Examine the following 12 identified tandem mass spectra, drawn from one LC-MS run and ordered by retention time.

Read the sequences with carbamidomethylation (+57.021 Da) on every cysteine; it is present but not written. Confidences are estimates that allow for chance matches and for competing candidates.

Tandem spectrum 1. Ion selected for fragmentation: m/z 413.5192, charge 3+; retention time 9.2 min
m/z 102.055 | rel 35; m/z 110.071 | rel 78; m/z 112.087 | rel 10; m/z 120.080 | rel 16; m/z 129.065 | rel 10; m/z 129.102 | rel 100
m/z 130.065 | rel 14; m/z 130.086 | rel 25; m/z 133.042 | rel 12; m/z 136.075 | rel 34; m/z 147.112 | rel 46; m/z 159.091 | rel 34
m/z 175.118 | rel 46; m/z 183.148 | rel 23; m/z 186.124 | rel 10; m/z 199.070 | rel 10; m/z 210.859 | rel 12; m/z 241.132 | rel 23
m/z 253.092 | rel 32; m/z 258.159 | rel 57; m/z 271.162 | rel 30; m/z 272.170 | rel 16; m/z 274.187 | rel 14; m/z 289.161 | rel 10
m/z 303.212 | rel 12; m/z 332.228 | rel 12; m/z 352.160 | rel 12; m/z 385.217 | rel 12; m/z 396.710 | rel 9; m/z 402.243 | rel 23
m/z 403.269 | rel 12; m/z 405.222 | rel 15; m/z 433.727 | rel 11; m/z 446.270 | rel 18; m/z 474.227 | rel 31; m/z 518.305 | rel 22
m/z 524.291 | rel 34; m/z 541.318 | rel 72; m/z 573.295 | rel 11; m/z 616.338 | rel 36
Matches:
1. TNCDTEWGKK: fairly confident, 90%
Modified residues: only the fixed ones; Explained intensity: 28%; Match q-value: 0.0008; From protein: Actin-related protein 2/3 complex subunit (LOC116291185, A0A6P8HNC4)
Fragment annotation: 129.102 -> y1-H2O; 147.112 -> y1; 102.055 -> imm(E); 159.091 -> imm(W); 130.086 -> y1-NH3; 518.305 -> y4; 332.228 -> y3; 133.042 -> imm(C(cam)); 199.070 -> b2-NH3

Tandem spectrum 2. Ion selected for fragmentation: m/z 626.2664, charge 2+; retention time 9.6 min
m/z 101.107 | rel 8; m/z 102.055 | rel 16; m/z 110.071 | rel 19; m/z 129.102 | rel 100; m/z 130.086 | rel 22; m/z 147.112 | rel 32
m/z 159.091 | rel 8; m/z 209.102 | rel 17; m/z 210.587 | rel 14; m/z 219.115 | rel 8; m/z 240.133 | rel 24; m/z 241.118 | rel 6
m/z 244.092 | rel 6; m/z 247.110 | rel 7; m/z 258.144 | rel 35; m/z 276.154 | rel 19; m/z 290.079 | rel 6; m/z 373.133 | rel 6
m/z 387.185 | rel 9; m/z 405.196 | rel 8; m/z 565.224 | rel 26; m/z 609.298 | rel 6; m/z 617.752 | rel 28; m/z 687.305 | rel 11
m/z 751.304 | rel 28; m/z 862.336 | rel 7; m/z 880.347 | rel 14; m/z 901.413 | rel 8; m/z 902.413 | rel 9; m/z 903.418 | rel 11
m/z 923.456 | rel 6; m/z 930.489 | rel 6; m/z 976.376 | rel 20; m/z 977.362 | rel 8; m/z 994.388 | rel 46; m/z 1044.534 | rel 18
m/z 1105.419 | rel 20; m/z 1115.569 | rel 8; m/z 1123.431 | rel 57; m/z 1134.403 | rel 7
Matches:
1. KENEWCEEK: confident, 99%
Modified residues: only the fixed ones; Explained intensity: 80%; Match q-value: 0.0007; From protein: S-phase kinase-associated protein 1 (LOC116297636, A0A6P8I1V0)
Fragment annotation: 129.102 -> y1-H2O; 1123.431 -> y8; 994.388 -> y7; 258.144 -> b2; 147.112 -> y1; 751.304 -> y5; 617.752 -> p-NH3²⁺; 565.224 -> y4; 240.133 -> b2-H2O; 130.086 -> y1-NH3; 1105.419 -> b8; 976.376 -> b7; 276.154 -> y2; 102.055 -> imm(E); 880.347 -> y6; 687.305 -> b5; 387.185 -> y3-H2O; 977.362 -> y7-NH3; 101.107 -> a1; 159.091 -> imm(W); 405.196 -> y3; 862.336 -> y6-H2O; 290.079 -> int. CE; 241.118 -> b2-NH3; 244.092 -> int. EN; 373.133 -> int. ENE

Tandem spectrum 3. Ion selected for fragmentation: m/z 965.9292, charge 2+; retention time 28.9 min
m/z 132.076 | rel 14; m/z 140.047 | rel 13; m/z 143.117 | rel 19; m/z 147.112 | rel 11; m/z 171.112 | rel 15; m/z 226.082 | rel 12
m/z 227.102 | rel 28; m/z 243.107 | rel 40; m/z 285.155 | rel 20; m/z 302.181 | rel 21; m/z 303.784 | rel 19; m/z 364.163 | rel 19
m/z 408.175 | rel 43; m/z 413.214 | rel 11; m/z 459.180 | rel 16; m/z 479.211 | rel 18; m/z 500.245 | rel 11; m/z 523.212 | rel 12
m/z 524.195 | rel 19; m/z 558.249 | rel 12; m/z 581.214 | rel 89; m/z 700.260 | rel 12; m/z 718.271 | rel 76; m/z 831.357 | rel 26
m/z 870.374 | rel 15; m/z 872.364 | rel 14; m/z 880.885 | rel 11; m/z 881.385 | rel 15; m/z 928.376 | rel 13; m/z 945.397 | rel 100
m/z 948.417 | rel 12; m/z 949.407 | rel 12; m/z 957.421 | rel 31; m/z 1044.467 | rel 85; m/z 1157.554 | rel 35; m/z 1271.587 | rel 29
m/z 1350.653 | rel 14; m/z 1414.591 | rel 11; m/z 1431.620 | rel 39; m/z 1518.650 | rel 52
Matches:
1. GLNQSCNLVNLHGCGCK: fairly confident, 90%
Modified residues: only the fixed ones; Explained intensity: 77%; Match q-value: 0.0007; From protein: Uncharacterized protein LOC116296196 (LOC116296196, A0A6P8HXH3)
Fragment annotation: 945.397 -> y8; 581.214 -> y5; 1044.467 -> y9; 718.271 -> y6; 1518.650 -> y13; 243.107 -> int. NQ; 1431.620 -> y12; 1157.554 -> y10; 957.421 -> p-NH3²⁺; 1271.587 -> y11; 831.357 -> y7; 285.155 -> b3; 143.117 -> a2; 524.195 -> y4; 364.163 -> y3; 171.112 -> b2; 870.374 -> b8-NH3; 881.385 -> y15²⁺ iso1; 1350.653 -> b12; 872.364 -> y15-NH3²⁺; 928.376 -> y8-NH3; 1414.591 -> y12-NH3; 147.112 -> y1; 500.245 -> b5; 880.885 -> y15²⁺; 413.214 -> b4

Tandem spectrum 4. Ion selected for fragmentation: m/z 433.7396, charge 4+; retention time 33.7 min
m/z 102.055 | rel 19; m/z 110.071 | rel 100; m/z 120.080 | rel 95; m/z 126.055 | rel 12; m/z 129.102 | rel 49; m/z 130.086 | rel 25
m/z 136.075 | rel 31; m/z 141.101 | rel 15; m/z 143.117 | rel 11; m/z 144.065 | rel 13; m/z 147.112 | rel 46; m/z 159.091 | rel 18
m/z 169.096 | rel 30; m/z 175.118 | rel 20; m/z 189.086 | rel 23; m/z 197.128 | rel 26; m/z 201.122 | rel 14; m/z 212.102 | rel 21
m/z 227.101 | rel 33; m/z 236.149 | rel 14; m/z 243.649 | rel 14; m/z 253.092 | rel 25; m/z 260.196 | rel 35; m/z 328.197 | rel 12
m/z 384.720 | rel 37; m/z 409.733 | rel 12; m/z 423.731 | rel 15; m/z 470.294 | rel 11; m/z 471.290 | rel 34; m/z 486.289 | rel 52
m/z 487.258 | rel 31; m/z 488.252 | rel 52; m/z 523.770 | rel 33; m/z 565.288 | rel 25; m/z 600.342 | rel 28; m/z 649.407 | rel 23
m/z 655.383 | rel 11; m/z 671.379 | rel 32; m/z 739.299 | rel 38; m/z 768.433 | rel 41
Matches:
1. HDLRPGAVEATVPEIK: fairly confident, 90%
Modified residues: none; Explained intensity: 42%; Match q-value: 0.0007; From protein: transketolase (LOC116305455, A0A6P8IW28)
Fragment annotation: 110.071 -> imm(H); 486.289 -> y4; 488.252 -> b9²⁺; 129.102 -> y1-H2O; 147.112 -> y1; 260.196 -> y2; 523.770 -> b10²⁺; 253.092 -> b2; 130.086 -> y1-NH3; 565.288 -> b11-H2O²⁺; 102.055 -> imm(E); 423.731 -> b8²⁺; 243.649 -> y4²⁺

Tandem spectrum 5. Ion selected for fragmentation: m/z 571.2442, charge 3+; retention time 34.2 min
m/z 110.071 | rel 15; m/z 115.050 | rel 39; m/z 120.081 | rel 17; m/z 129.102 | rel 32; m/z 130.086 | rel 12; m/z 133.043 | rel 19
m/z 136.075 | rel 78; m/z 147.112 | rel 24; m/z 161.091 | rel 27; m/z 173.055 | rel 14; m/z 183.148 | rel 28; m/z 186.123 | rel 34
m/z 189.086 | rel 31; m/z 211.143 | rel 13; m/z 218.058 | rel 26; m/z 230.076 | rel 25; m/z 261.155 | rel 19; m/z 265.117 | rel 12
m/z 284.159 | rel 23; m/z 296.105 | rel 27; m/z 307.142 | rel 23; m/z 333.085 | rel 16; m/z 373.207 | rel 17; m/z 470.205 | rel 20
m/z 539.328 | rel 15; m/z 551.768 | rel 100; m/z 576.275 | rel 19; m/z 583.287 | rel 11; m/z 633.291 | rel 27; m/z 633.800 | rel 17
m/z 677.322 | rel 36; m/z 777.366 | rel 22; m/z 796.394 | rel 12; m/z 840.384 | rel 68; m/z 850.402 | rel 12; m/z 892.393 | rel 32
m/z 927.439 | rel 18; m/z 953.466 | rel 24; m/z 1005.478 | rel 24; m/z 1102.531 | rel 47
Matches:
1. GGDGCYPLDGHLYCK: confident, 99%
Modified residues: only the fixed ones; Explained intensity: 58%; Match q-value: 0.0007; From protein: Zyxin (LOC116286839, A0A6P8H1K7)
Fragment annotation: 551.768 -> y9²⁺; 136.075 -> imm(Y); 1102.531 -> y9; 115.050 -> b2; 129.102 -> y1-H2O; 892.393 -> y7; 183.148 -> int. PL-CO; 218.058 -> int. GC; 230.076 -> b3; 1005.478 -> y8; 147.112 -> y1; 307.142 -> y2; 777.366 -> y6; 470.205 -> y3; 133.043 -> imm(C(cam)); 333.085 -> int. DGC; 110.071 -> imm(H); 173.055 -> int. GD; 211.143 -> int. PL; 130.086 -> y1-NH3; 583.287 -> y4

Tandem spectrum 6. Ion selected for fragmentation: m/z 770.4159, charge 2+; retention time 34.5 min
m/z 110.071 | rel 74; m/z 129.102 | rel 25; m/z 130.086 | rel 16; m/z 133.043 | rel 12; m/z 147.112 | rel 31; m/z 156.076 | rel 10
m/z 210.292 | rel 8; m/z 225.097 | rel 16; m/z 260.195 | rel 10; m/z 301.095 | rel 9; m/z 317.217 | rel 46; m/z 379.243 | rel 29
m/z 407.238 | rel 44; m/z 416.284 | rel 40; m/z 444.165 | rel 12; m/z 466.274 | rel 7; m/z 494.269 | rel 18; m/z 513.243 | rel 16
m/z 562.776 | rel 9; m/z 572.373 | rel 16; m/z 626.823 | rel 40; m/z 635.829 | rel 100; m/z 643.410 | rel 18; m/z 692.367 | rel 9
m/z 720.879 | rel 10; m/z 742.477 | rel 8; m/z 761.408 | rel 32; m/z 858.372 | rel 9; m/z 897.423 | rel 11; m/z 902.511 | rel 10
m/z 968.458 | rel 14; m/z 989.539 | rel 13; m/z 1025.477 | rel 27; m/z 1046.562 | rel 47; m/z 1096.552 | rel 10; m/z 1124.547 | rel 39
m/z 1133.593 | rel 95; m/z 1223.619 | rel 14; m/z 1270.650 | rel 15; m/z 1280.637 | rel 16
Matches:
1. VGIHSGSCVAGVVGLK: confident, 99%
Modified residues: only the fixed ones; Explained intensity: 95%; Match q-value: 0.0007; From protein: Guanylate cyclase (LOC116296150, A0A6P8HXB2)
Fragment annotation: 635.829 -> y13²⁺; 1133.593 -> y12; 110.071 -> imm(H); 1046.562 -> y11; 317.217 -> y3; 407.238 -> b4; 416.284 -> y4; 626.823 -> y13-H2O²⁺; 1124.547 -> b12; 761.408 -> p-H2O²⁺; 147.112 -> y1; 379.243 -> a4; 1025.477 -> b11; 129.102 -> a2; 643.410 -> y7; 494.269 -> b5; 225.097 -> int. HS; 513.243 -> b11²⁺; 572.373 -> y6; 1280.637 -> b14; 130.086 -> y1-NH3; 1270.650 -> y13; 1223.619 -> b13; 968.458 -> b10; 989.539 -> y10; 133.043 -> imm(C(cam)); 897.423 -> b9; 902.511 -> y9; 260.195 -> y2; 720.879 -> y15²⁺; 1096.552 -> a12; 562.776 -> b12²⁺; 692.367 -> y14²⁺; 742.477 -> y8; 466.274 -> a5

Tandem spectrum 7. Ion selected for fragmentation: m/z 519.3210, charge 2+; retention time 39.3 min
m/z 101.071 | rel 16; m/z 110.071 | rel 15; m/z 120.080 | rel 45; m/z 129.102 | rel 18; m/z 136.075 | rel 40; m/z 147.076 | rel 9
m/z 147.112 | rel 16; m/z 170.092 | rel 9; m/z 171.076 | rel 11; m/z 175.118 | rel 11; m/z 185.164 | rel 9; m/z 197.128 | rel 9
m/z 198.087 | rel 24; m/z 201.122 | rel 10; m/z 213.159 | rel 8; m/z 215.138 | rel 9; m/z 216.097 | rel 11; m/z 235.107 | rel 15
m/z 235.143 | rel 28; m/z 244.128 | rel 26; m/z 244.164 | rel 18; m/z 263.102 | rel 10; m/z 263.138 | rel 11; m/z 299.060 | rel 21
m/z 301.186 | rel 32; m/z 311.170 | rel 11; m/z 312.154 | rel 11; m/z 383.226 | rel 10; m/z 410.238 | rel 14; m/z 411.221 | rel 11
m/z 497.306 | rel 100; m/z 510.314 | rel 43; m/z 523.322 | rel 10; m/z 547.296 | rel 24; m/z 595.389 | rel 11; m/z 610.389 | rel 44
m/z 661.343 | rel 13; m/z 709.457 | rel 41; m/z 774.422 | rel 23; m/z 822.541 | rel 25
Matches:
1. QSIVIPVGPK: confident, 99%
Modified residues: none; Explained intensity: 60%; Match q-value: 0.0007; From protein: threonine--tRNA ligase (LOC116290783, A0A6P8HM74)
Fragment annotation: 497.306 -> y5; 610.389 -> y6; 510.314 -> p-H2O²⁺; 709.457 -> y7; 301.186 -> y3; 822.541 -> y8; 198.087 -> b2-H2O; 129.102 -> y1-H2O; 244.164 -> y2; 101.071 -> a1; 147.112 -> y1; 410.238 -> b4-H2O; 216.097 -> b2; 311.170 -> b3-H2O; 312.154 -> b3-NH3; 411.221 -> b4-NH3; 523.322 -> b5-H2O; 383.226 -> y4-NH3; 201.122 -> int. SI; 185.164 -> int. IV-CO; 197.128 -> int. PV; 213.159 -> int. IV

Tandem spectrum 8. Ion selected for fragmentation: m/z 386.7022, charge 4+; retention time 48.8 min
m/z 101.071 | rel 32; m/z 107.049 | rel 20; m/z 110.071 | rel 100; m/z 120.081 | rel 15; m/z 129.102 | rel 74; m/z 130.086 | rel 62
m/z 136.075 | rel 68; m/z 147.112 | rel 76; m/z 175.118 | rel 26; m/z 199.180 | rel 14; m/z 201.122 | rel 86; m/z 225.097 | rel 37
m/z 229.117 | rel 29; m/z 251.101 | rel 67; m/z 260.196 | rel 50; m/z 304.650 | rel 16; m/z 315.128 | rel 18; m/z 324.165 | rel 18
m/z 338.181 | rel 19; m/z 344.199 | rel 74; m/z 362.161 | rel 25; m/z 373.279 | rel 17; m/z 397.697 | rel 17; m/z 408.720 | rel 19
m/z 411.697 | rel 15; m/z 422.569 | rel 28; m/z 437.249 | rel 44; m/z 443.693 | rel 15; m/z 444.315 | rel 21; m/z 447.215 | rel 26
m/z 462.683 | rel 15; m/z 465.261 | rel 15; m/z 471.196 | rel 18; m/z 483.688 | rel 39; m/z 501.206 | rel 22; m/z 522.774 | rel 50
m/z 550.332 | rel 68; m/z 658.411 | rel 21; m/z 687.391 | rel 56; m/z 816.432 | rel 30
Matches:
1. DYSHVFHDVALLK: confident, 99%
Modified residues: none; Explained intensity: 45%; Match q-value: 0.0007; From protein: Chymotrypsinogen A-like (LOC116308146, A0A6P8J9F5)
Fragment annotation: 110.071 -> imm(H); 147.112 -> y1; 129.102 -> y1-H2O; 136.075 -> imm(Y); 251.101 -> a2; 130.086 -> y1-NH3; 260.196 -> y2; 422.569 -> y11³⁺; 501.206 -> b8²⁺; 658.411 -> y6; 444.315 -> y4; 324.165 -> int. SHV; 373.279 -> y3; 443.693 -> b7²⁺; 120.081 -> imm(F)

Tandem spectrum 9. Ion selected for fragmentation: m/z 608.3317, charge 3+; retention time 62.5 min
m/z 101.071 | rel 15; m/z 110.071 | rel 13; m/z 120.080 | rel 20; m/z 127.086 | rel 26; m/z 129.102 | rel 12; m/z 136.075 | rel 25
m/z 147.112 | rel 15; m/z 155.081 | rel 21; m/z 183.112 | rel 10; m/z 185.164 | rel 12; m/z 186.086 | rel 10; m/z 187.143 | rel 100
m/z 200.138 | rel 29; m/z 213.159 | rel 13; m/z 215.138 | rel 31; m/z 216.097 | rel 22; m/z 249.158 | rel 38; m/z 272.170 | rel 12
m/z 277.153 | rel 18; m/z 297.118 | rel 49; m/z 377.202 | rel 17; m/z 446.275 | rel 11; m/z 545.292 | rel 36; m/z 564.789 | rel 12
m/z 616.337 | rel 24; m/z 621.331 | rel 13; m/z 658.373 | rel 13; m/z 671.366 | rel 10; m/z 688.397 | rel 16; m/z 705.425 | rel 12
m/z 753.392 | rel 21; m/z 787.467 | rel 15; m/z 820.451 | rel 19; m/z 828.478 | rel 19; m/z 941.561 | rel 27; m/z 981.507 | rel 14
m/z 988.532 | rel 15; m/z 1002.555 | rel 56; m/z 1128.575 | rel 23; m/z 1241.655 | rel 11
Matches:
1. GPSQIVIFDIHALQER: fairly confident, 90%
Modified residues: none; Explained intensity: 26%; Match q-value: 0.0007; From protein: Ribose-phosphate pyrophosphokinase 4-like (LOC116308110, A0A6P8J9A0)
Fragment annotation: 127.086 -> a2; 616.337 -> y5; 1128.575 -> y9; 155.081 -> b2; 753.392 -> y6; 120.080 -> imm(F); 377.202 -> y6²⁺; 101.071 -> imm(Q); 981.507 -> y8; 621.331 -> y10²⁺; 110.071 -> imm(H); 564.789 -> y9²⁺; 1241.655 -> y10

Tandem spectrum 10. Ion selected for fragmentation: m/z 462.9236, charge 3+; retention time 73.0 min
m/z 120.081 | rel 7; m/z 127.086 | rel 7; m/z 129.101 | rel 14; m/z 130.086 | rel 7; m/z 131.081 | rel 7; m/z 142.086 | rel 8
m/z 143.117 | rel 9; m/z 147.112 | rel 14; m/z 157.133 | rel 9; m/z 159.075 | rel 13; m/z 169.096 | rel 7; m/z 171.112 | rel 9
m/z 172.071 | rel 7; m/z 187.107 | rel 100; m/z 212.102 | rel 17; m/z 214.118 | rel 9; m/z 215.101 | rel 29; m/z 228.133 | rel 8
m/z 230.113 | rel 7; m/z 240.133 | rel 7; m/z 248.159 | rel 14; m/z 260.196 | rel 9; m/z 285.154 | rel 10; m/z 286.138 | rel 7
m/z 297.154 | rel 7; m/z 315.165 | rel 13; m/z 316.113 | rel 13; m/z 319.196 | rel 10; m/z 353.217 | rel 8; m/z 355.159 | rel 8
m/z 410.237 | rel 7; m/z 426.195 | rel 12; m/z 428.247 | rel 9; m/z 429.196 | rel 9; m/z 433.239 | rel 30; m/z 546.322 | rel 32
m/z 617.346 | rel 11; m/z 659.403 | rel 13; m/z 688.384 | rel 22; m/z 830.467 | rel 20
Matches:
1. DVASALGNLINATK: confident, 99%
Modified residues: none; Explained intensity: 71%; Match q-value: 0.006; From protein: Talin-2-like (LOC116304195, A0A6P8IU60)
Fragment annotation: 187.107 -> a2; 546.322 -> y5; 433.239 -> y4; 215.101 -> b2; 830.467 -> y8; 212.102 -> int. ASA-H2O; 147.112 -> y1; 129.101 -> y1-H2O; 248.159 -> y2; 159.075 -> int. AS; 659.403 -> y6; 426.195 -> b5-H2O; 319.196 -> y3; 285.154 -> int. LGN; 143.117 -> int. VA-CO; 171.112 -> int. VA; 355.159 -> b4-H2O; 228.133 -> int. NL; 286.138 -> b3; 130.086 -> y1-NH3; 172.071 -> int. GN; 230.113 -> int. ASA; 131.081 -> int. AS-CO
Probable second peptide in the scan: VNTLVAVADELIK, 3+, precursor 462.27. Ions: 214.118 -> b2; 260.196 -> y2; 315.165 -> b3; 428.247 -> b4; 617.346 -> y5; 688.384 -> y6

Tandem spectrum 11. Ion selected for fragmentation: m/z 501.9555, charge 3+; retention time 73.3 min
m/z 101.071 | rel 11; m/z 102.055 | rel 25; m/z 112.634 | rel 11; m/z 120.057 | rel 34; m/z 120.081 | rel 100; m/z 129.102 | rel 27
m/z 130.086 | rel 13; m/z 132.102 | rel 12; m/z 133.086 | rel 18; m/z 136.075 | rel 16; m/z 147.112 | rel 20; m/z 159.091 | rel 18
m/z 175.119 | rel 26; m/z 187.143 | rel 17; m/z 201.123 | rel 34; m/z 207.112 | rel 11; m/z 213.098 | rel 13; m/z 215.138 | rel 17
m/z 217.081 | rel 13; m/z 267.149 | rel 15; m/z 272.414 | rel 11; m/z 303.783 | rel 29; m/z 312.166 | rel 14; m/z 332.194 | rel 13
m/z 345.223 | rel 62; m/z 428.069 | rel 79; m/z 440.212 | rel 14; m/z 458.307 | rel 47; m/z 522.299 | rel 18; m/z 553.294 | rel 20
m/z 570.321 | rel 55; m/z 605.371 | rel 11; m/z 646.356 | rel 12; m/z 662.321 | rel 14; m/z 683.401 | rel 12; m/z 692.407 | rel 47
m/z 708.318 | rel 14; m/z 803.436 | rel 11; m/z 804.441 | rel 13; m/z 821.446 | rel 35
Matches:
1. KVDNLLESFLGIR: confident, 99%
Modified residues: none; Explained intensity: 49%; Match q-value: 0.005; From protein: PDZ domain-containing protein GIPC1-like (LOC116293059, A0A6P8HKH9)
Fragment annotation: 120.081 -> imm(F); 345.223 -> y3; 570.321 -> b5; 692.407 -> y6; 458.307 -> y4; 821.446 -> y7; 175.119 -> y1; 102.055 -> imm(E); 553.294 -> b5-NH3; 440.212 -> b4-NH3; 217.081 -> int. ES; 683.401 -> b6; 605.371 -> y5; 803.436 -> y7-H2O

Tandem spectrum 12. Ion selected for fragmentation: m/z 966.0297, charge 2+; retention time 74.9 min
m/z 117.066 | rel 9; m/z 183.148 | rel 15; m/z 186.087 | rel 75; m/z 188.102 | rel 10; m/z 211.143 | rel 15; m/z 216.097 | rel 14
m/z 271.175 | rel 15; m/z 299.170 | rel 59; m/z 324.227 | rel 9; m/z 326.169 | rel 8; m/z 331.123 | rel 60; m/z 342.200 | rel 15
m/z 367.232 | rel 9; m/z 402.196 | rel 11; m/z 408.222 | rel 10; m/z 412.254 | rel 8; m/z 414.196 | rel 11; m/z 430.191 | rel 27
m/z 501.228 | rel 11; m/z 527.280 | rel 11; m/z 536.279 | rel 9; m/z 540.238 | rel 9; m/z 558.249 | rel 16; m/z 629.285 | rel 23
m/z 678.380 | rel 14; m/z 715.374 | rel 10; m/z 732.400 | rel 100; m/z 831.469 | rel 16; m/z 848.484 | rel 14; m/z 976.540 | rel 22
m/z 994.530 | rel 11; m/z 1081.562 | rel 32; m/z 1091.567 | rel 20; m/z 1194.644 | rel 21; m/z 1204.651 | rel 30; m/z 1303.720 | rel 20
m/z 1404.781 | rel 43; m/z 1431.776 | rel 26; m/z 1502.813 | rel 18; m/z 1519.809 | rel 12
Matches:
1. ANILDPIISYVPVQNFK: confident, 99%
Modified residues: none; Explained intensity: 57%; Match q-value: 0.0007; From protein: Dynein axonemal intermediate chain 4 (LOC116303703, A0A6P8IQF8)
Fragment annotation: 732.400 -> y6; 186.087 -> b2; 299.170 -> b3; 1404.781 -> y12; 1081.562 -> y9; 1194.644 -> y10; 831.469 -> y7; 211.143 -> int. PI; 271.175 -> a3; 342.200 -> int. ILD; 183.148 -> int. PI-CO; 1519.809 -> y13; 994.530 -> y8; 527.280 -> b5; 408.222 -> y3; 715.374 -> y6-NH3; 536.279 -> y4; 324.227 -> int. PII; 412.254 -> b4; 326.169 -> int. LDP

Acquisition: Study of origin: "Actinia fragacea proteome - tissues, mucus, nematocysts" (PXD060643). The specimen is from Actinia fragacea. Conditions of this sample: extract: SDT buffer protein extract, trypsin digest. Enzymatic digestion was performed using trypsin. Note that the data were acquired on Q Exactive HF with HCD fragmentation.